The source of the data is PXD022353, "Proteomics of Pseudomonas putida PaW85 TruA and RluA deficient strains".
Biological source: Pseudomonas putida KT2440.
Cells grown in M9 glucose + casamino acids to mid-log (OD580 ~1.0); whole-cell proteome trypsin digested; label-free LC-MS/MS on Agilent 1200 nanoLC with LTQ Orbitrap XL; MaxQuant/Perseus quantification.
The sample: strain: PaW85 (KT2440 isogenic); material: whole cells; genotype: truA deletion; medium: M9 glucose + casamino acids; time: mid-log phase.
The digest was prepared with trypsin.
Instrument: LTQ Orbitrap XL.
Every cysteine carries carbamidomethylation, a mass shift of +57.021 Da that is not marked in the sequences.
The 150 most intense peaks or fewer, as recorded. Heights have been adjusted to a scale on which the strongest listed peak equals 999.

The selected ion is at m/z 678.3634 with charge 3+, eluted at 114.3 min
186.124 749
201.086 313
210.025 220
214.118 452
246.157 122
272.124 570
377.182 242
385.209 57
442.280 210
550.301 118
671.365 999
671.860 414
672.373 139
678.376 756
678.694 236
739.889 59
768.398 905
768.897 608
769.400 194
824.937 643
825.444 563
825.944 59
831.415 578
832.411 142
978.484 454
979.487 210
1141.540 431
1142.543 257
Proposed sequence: AEAILGHPVEVISGREEAR 0.90
Mods: none | Calculated monoisotopic mass: 2032.0702 Da | Backbone bonds with an ion: 7 of 18 | Protein match: Exopolyphosphatase (ppx, Q88CG5) | Residues the ladder does not order: A1-E2, P8-E17, A18-R19
Explained peaks: y2 +AR at 246.157, y12^2+ at 671.365, y13^2+ +H at 739.889, y14^2+ +G at 768.398, y15^2+ +L at 824.937, b2 +AE at 201.086, b3 +A at 272.124, b4 +I at 385.209, y12^2+ 13C at 671.860, y14^2+ 13C at 768.897, y14^2+ 13C2 at 769.400, y15^2+ 13C at 825.444, y15^2+ 13C2 at 825.944
Further peaks fit a co-eluting peptide: NVYFCSAAPAVR/2 at m/z 677.83, with b2 at 214.118, b3 at 377.182, y4 at 442.280, y8 at 831.415, y9 at 978.484, y10 at 1141.540